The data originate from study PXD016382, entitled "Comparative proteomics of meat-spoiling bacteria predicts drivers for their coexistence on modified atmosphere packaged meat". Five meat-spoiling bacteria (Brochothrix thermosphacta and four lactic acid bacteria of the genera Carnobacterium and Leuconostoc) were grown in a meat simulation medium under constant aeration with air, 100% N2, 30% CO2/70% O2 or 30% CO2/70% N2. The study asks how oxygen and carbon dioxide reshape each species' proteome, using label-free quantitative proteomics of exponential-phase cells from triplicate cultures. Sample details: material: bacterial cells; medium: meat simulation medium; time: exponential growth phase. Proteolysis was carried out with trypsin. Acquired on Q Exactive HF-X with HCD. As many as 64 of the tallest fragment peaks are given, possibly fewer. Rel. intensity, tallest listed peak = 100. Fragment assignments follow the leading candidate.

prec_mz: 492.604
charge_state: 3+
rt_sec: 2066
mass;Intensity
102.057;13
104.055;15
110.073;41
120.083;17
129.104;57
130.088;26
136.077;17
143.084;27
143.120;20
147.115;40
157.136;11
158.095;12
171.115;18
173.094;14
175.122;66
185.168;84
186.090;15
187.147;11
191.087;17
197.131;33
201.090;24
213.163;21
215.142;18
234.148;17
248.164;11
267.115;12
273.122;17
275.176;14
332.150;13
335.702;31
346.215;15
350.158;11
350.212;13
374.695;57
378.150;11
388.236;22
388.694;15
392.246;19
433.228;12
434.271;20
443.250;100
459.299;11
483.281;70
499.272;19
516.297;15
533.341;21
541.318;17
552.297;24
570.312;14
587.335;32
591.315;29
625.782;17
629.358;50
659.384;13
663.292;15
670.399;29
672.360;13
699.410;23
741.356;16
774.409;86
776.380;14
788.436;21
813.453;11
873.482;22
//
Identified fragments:
175.122: y1
388.236: y4
516.297: y5
587.335: y6
541.318: y11 2+
267.115: b2
663.292: b6
332.150: b6 2+
776.380: b7
388.694: b7 2+
158.095: y1-NH3
499.272: y5-NH3
570.312: y6-NH3
378.150: b3-NH3
102.057: E immonium
110.073: H immonium
Putative peptide: HEQNAT(-h2o)LIAQGVGR
Assignment confidence: probable, 85%
Competing matches: another sequence or form (unlikely, 15%)
Modified residues: dehydration on T6 | Molecular formula: C62H102N22O20 | Theoretical neutral mass: 1474.7641 Da | Intensity explained: 21% | Bond coverage: 8 of 13 | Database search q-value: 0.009 | Observed mass: 1474.790 Da